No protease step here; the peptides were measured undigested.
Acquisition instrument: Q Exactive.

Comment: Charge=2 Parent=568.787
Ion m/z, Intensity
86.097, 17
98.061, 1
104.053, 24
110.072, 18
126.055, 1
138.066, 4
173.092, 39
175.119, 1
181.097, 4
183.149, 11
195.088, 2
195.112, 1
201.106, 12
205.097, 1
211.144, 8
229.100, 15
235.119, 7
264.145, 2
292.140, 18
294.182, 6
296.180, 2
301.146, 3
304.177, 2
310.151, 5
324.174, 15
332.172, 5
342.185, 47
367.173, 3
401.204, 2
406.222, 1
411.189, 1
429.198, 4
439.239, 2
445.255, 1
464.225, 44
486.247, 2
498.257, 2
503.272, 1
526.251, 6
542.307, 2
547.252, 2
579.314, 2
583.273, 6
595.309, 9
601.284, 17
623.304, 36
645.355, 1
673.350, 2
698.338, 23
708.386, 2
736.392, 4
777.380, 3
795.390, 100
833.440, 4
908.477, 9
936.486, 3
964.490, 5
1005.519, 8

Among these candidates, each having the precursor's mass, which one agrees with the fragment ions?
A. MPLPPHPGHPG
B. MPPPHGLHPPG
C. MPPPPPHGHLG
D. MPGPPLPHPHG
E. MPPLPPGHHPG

The answer is A, MPLPPHPGHPG.

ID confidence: confident
Peak assignments: y2 173.09, y3 310.15, y4 367.17, y5 464.23, y6 601.28, y6^2 301.15, y7 698.34, y8 795.39, y9 908.48, y10 1005.52, y10^2 503.27, b2 229.10, b3 342.19, b4 439.24, b6 673.35, b9 964.49, y3-18 292.14, b3-18 324.17, a2 201.11, a6 645.36, a9 936.49, int. PL-28 183.15, int. GH 195.09, int. PP 195.11, int. PL 211.14, int. PH 235.12, int. PPH 332.17, int. HPGH 429.20, int. LPPH 445.26, int. PPHPG 486.25, int. PHPGH 526.25, int. PLPPH 542.31, int. PPHPGH 623.30, imm. L/I 86.10, imm. M 104.05, imm. H 110.07